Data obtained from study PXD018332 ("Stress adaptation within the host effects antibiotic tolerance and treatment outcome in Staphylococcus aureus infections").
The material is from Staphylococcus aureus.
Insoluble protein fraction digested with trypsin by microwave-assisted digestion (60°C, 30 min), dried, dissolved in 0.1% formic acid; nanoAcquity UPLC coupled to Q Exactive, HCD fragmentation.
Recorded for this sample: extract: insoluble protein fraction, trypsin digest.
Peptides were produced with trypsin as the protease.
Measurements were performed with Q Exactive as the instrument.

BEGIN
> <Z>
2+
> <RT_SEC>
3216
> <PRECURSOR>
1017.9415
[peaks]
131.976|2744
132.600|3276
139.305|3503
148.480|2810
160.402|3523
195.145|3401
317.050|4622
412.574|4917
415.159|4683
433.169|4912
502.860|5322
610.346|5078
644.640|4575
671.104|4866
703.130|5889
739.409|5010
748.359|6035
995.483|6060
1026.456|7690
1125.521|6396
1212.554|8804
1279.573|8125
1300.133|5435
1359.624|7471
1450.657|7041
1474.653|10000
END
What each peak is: {"1026.456": "y8+", "1125.521": "y9+ +V", "1212.554": "y10+ +S", "1359.624": "y11+ +F", "1474.653": "y12+ +D", "433.169": "internal-PGYD"}
Possible identities:
1. NEPGYDFSVQENVDM[+15.9949]FK - very likely, 90%
Mods: oxidation on M15; Elemental formula: C89H127N21O32S; Error: +0.4 ppm; Bond coverage: 5 of 16; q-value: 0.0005; Order taken from the database: N1-Y5, Q10-K17